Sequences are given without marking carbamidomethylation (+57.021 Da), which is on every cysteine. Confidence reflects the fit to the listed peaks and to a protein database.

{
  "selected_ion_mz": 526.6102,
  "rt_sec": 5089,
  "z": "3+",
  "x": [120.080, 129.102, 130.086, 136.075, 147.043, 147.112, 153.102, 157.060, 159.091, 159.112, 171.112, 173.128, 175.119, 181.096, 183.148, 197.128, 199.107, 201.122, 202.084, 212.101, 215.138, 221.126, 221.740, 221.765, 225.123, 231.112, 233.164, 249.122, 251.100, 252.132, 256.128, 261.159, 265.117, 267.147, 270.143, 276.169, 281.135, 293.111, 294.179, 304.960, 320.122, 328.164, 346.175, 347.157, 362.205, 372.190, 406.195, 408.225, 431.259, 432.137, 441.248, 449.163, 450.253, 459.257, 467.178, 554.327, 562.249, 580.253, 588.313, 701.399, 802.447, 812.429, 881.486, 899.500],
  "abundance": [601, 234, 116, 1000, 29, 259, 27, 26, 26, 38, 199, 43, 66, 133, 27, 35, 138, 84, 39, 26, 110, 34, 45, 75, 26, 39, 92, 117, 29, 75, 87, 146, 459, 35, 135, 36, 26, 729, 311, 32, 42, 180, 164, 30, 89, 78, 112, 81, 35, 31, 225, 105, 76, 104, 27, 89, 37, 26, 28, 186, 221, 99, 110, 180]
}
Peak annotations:
120.080  immonium F
129.102  y1-H2O
130.086  y1-NH3
136.075  immonium Y
147.112  y1
171.112  internal PT-CO
173.128  internal IS-CO
181.096  internal PT-H2O
197.128  internal VP
199.107  internal PT
201.122  internal IS
221.126  y3^2
231.112  internal TF-H2O
233.164  internal FL-CO
249.122  internal TF
261.159  internal FL
265.117  a2
276.169  y2-H2O
293.111  b2
294.179  y2
328.164  internal PTF-H2O
346.175  internal PTF
362.205  internal TFL
406.195  b3
408.225  internal FLF
441.248  y3
450.253  y7^2
459.257  internal PTFL
554.327  y4
562.249  b5-H2O
580.253  b5
701.399  y5
802.447  y6
881.486  y7-H2O
899.500  y7
Assignment: YEISSVPTFLFFK
Match probability: 99%
PTMs: none | Monoisotopic mass: 1576.8177 Da | Cleavages seen: 10 of 12 | Neutral mass: 1576.809 Da | Order not fixed by the main ion series: Y1-E2

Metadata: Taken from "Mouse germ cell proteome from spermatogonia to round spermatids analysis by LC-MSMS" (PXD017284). The biological material was derived from Mus musculus. Conditions of this sample: material: male germ cells; fraction: fraction 5. The protease here was trypsin. Setup: Q Exactive HF, HCD.